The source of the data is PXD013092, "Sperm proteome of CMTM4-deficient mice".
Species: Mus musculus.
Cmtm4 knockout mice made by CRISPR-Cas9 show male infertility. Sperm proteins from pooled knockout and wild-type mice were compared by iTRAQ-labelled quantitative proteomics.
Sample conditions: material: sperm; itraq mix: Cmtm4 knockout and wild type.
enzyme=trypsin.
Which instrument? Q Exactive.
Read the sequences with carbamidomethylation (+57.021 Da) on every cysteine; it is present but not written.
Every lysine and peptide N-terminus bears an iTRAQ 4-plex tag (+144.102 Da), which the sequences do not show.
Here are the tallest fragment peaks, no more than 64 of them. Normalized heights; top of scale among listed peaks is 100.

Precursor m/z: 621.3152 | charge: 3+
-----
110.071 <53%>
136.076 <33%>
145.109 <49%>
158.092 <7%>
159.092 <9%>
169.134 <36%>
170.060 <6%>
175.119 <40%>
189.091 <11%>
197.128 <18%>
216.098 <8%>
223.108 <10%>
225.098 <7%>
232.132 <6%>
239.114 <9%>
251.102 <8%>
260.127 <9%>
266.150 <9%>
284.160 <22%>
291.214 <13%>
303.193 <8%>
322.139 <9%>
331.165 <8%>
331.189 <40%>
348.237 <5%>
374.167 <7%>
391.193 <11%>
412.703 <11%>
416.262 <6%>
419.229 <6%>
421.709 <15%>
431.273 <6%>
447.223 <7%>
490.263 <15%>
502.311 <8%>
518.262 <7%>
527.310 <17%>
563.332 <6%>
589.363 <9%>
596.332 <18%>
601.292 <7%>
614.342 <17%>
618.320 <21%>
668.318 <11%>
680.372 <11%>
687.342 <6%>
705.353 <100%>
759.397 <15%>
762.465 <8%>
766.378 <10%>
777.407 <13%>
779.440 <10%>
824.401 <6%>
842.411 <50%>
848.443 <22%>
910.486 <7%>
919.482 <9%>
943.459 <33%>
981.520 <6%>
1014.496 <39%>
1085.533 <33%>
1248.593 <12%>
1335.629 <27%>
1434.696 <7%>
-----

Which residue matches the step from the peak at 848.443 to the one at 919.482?
The peaks are 71.039 apart, matching alanine (A) with residue mass 71.037.

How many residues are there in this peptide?
It has 15 residues.

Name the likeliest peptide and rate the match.
WPVSYAATHSQVSER
Match probability: 99%

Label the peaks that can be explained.
y1 = 175.12; y3 = 391.19; y4 = 490.26; y5 = 618.32; y6 = 705.35; y7 = 842.41; y7^2+ = 421.71; y8 = 943.46; y9 = 1014.50; y10 = 1085.53; y11 = 1248.59; y12 = 1335.63; y12^2+ = 668.32; y13 = 1434.70; y14^2+ = 766.38; b1 = 331.19; b3 = 527.31; b4 = 614.34; b5 = 777.41; b6 = 848.44; b7 = 919.48; y1-NH3 = 158.09; y3-NH3 = 374.17; y5-NH3 = 601.29; y6-H2O = 687.34; y7-H2O = 824.40; y7-H2O^2+ = 412.70; b4-H2O = 596.33; b5-H2O = 759.40; a1 = 303.19; internal-PV-CO = 169.13; internal-PV = 197.13; internal-SQ = 216.10; internal-SY-CO = 223.11; internal-HS = 225.10; internal-TH = 239.11; internal-SY = 251.10; internal-PVS-H2O = 266.15; internal-PVS = 284.16; internal-SYA = 322.14; internal-PVSY = 447.22; internal-PVSYA = 518.26; imm(H) = 110.07; imm(Y) = 136.08; imm(W) = 159.09; whole tag = 145.11

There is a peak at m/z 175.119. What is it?
m/z 175.119, ion y1, the last residue (R), charge 1+.

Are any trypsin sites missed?
Missed cleavages: none.

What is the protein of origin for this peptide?
Sperm microtubule associated protein 2-like (Spmap2l, Q9DA15), residues 398 to 412.

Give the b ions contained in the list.
b1, b3, b4, b5, b6 and b7.